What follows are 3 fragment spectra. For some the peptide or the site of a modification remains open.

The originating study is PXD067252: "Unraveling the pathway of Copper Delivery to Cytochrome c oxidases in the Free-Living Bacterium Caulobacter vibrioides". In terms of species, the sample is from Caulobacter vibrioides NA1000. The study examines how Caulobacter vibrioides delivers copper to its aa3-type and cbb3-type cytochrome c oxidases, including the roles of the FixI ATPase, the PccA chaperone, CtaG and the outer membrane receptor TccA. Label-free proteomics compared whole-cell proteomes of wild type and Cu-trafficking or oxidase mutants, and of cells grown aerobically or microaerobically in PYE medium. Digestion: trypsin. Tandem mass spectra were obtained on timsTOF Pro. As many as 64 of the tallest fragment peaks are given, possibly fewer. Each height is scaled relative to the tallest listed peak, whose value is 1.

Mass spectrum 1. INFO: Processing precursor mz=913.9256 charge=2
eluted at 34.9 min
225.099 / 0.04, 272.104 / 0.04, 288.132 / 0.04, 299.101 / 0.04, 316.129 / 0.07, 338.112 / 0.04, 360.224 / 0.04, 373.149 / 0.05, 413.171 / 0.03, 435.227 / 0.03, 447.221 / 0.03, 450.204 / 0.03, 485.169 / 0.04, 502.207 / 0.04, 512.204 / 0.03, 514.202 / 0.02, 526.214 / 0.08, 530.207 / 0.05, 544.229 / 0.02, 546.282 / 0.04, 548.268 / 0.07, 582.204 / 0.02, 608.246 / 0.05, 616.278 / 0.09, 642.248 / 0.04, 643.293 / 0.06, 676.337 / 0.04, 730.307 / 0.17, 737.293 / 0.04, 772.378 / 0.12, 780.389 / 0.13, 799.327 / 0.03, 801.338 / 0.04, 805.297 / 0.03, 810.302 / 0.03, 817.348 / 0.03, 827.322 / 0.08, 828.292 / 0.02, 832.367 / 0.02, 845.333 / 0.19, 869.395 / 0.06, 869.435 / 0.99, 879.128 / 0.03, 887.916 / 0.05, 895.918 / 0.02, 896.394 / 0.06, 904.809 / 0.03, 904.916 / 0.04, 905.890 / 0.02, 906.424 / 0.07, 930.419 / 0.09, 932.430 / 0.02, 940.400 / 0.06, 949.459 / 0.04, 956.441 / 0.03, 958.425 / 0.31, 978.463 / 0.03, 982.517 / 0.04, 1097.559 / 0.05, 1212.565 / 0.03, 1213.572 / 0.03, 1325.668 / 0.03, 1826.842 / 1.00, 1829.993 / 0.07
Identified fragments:
| m/z | ion |
|---|---|
| 360.224 | y4+ |
| 546.282 | y6+ +GE |
| 772.378 | y8+ +PE |
| 869.435 | y9+ +P |
| 435.227 | y9++ |
| 982.517 | y10+ +I |
| 1097.559 | y11+ +D |
| 1212.565 | y12+ +D |
| 1325.668 | y13+ +L |
| 316.129 | b2+ +WE |
| 373.149 | b3+ +G |
| 730.307 | b6+ +ELD |
| 845.333 | b7+ +D |
| 958.425 | b8+ +I |
| 869.395 | b16++ |
| 827.322 | b7-H2O+ |
| 940.400 | b8-H2O+ |
| 288.132 | a2+ |
| 930.419 | a8+ |
| 904.916 | prec-H2O++ |
| 1826.842 | prec+ |
| 1213.572 | y12+ 13C |
Best match: WEGELDDIPPEGEAAKA
Confidence: 50%
Next best: WEGELDDLPPEGEAAKA (confidence 50%)
The I/L forms fit the peaks equally well.

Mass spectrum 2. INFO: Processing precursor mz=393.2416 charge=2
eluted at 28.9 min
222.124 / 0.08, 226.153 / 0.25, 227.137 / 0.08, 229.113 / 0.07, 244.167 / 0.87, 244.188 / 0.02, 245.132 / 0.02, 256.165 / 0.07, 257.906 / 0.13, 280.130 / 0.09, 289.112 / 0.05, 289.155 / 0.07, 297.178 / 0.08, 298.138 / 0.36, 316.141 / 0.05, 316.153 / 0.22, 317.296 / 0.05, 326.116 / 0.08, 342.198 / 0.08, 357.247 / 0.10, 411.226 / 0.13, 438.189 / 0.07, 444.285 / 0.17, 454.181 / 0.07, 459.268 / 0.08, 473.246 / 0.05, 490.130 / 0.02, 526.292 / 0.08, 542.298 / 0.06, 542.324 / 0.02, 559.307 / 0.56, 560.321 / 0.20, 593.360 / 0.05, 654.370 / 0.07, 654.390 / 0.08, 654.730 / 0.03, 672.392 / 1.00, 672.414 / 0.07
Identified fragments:
| m/z | ion |
|---|---|
| 244.167 | y2+ +PK |
| 357.247 | y3+ +L |
| 444.285 | y4+ +S |
| 559.307 | y5+ +D |
| 672.392 | y6+ +L |
| 342.198 | b3+ +ILD |
| 542.324 | b5+ +SL |
| 226.153 | y2-H2O+ |
| 227.137 | y2-NH3+ |
| 654.390 | y6-H2O+ |
| 411.226 | b4-H2O+ |
| 298.138 | internal LDS-H2O |
| 316.153 | internal LDS |
Best match: ILDSLPK
Confidence: 99%
Next best: n/a

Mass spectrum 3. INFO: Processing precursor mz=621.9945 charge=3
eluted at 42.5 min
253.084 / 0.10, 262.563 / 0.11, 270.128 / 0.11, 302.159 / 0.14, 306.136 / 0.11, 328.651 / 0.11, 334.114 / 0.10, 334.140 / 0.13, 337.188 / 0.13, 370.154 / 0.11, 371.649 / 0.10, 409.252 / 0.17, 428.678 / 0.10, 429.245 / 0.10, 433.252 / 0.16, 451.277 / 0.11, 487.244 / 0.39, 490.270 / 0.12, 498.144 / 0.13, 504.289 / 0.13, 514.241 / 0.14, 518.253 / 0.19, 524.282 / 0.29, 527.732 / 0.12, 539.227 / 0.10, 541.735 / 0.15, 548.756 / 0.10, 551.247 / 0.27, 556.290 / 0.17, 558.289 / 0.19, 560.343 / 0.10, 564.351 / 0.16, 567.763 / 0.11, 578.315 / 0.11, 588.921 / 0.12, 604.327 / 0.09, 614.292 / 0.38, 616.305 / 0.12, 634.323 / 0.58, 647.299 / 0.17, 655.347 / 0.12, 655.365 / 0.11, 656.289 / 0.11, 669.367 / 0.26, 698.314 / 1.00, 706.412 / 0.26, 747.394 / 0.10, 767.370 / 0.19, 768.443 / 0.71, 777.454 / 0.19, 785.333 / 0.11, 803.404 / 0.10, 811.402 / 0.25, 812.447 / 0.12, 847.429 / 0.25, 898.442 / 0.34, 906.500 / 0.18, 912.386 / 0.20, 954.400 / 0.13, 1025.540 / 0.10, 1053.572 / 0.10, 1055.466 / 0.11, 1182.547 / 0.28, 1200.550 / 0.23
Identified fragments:
| m/z | ion |
|---|---|
| 551.247 | y5+ |
| 698.314 | y6+ +F |
| 811.402 | y7+ +I |
| 898.442 | y8+ +S |
| 556.290 | b5+ |
| 669.367 | b6+ +L |
| 768.443 | b7+ +V |
| 433.252 | b8++ +P |
| 1053.572 | b10+ +TS |
| 634.323 | y6-CH4SO+ |
| 334.140 | internal FDA |
Best match: GFITHLVPTSIFDAM(ox)AK
Confidence: 99%
Next best: n/a
Looks chimeric with: VVSHTPPELEAFDALIK [z=3] - b5+ 524.282, y6+ 706.412, y7+ 777.454, b8+ 847.429